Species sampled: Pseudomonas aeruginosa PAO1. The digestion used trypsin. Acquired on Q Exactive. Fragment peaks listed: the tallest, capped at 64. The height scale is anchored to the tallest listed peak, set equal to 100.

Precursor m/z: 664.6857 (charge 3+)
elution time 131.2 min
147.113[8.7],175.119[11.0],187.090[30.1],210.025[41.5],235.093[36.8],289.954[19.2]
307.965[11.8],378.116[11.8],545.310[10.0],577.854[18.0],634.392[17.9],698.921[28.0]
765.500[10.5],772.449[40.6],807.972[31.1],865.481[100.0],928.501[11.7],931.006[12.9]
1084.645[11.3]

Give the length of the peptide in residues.
It contains 17 residues.

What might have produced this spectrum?
MMDAFELPTTLVQALRR, probability 0.99

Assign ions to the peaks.
mz,ion
175.119,y1
235.093,a2
378.116,b3
577.854,y10 2+
634.392,y11 2+
698.921,y12 2+
772.449,y13 2+
807.972,y14 2+
865.481,y15 2+
931.006,y16 2+

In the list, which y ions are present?
y1, y10, y11, y12, y13, y14, y15 and y16.

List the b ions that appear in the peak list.
b3.

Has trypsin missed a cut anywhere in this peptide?
The count is 1, after R16.